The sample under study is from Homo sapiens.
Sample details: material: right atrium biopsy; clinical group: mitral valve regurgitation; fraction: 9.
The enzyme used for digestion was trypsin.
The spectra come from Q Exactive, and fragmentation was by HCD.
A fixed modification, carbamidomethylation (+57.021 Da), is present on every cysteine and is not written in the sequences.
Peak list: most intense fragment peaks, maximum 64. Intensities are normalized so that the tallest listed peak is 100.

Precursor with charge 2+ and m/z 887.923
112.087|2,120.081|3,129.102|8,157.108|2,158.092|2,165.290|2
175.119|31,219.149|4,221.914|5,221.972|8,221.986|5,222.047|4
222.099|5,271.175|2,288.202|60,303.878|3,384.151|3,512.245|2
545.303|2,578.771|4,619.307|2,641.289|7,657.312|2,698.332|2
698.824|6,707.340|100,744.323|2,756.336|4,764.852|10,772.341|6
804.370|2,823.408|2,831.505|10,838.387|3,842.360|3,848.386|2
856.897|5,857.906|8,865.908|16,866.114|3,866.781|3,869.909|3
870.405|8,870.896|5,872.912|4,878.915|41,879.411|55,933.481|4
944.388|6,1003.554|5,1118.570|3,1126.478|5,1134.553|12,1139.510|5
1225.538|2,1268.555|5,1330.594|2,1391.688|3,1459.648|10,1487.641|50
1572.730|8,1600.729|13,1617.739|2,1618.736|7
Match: VFDKESNGTVMGAELR with a sodium ion in place of a proton (+21.982 Da); the site is not settled
Certainty: strong, 90%
From protein: Myosin light chain 4 (MYL4, P12829) | Residues: 141-156
Fragment ions:
| m/z | ion |
|---|---|
| 175.119 | y1 |
| 288.202 | y2 |
| 545.303 | y5 |
| 933.481 | y9 |
| 1134.553 | y11 |
| 1391.688 | y13 |
| 764.852 | y14++ |
| 838.387 | y15++ |
| 384.151 | b3 |
| 512.245 | b4 |
| 641.289 | b5 |
| 842.360 | b7 |
| 1487.641 | b14 |
| 744.323 | b14++ |
| 1600.729 | b15 |
| 157.108 | y1-H2O |
| 158.092 | y1-NH3 |
| 271.175 | y2-NH3 |
| 756.336 | y14-NH3++ |
| 219.149 | a2 |
| 1459.648 | a14 |
| 1572.730 | a15 |
| 878.915 | parent-H2O++ |
| 879.411 | parent-NH3++ |
| 112.087 | imm(R-NH3) |
| 120.081 | imm(F) |